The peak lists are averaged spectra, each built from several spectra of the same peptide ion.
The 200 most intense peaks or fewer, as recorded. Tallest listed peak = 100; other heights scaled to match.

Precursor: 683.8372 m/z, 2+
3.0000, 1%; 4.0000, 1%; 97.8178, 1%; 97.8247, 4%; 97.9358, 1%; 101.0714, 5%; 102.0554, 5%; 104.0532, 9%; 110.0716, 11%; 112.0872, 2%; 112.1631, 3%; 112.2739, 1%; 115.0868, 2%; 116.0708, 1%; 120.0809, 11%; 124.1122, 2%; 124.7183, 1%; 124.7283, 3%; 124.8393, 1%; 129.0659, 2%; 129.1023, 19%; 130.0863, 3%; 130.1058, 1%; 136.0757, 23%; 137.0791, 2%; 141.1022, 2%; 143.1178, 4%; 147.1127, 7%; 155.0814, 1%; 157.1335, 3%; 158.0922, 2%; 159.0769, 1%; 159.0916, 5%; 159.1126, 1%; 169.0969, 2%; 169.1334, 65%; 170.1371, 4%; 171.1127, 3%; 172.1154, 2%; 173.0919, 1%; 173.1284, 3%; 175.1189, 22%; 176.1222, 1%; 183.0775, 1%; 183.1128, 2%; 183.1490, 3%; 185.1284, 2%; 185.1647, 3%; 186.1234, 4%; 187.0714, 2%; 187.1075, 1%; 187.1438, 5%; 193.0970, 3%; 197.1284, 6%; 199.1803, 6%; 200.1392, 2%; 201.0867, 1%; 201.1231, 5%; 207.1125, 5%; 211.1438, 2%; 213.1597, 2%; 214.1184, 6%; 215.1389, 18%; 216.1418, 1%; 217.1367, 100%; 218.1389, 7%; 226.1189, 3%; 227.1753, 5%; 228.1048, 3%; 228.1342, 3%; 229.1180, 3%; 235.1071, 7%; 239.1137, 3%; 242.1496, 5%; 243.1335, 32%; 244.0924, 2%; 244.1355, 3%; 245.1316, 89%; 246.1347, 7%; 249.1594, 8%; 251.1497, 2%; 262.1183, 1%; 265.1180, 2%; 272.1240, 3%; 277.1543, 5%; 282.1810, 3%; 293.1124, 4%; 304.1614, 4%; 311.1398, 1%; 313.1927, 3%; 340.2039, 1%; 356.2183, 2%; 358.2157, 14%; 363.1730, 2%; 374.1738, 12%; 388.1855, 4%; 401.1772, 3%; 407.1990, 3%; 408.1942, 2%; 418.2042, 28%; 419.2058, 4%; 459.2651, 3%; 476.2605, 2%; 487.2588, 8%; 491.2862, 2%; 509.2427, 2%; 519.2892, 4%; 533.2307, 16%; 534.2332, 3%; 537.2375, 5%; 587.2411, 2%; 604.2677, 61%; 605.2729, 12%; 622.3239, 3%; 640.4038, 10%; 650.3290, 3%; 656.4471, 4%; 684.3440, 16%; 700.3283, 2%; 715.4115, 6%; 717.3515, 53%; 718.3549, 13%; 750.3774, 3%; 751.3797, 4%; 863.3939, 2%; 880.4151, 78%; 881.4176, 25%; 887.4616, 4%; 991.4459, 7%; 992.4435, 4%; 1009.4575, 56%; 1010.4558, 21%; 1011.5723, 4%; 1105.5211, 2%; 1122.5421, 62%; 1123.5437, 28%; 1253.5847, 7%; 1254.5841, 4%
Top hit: LMLEYIADNER
Assignment confidence: confident
Molecular formula: C59H95N15O20S; Monoisotopic mass: 1365.6599 Da; Intensity explained: 72%; Bonds covered: 10 of 10; Source protein: Antitoxin RelB (relB, P0C079); Protein positions: 33-43; Protein's organism: Escherichia coli
Assignments: a2 = 217.1367; b2 = 245.1316; y7 = 880.4151; y9 = 1122.5421; y5 = 604.2677; y8 = 1009.4575; y6 = 717.3515; LE internal = 243.1335; y9 isotope = 1123.5437; y3 = 418.2042; y7 isotope = 881.4176; imm. Y = 136.0757; y1 = 175.1189; y8 isotope = 1010.4558; LE-CO internal = 215.1389; y4 = 533.2307; b3 = 358.2157; y6 isotope = 718.3549; y5 isotope = 605.2729; MLE internal = 374.1738; imm. M = 104.0532; YI-CO internal = 249.1594; b4 = 487.2588; y8-H2O = 991.4459; y10 = 1253.5847; a2 isotope = 218.1389; b2 isotope = 246.1347; MLEY internal = 537.2375; YI internal = 277.1543; imm. E = 102.0554; LEYI internal = 519.2892; EY internal = 293.1124; y2 = 304.1614; y10 isotope = 1254.5841; y3 isotope = 419.2058; y8-H2O isotope = 992.4435; a4 = 459.2651; y4 isotope = 534.2332; LE internal isotope = 244.1355; y3-NH3 = 401.1772; IA-CO internal = 157.1335; y5-NH3 = 587.2411; IA internal = 185.1284; y1-NH3 = 158.0922; EY-CO internal = 265.1180; y9-NH3 = 1105.5211; y7-NH3 = 863.3939; imm. Y isotope = 137.0791; AD internal = 187.0714; imm. R-NH3 = 112.0872; NE internal = 244.0924; y6-NH3 = 700.3283; AD-CO internal = 159.0769; b3-H2O = 340.2039; LE-CO internal isotope = 216.1418; y1 isotope = 176.1222

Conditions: The analysed material came from Escherichia coli. Fragmentation technique: HCD.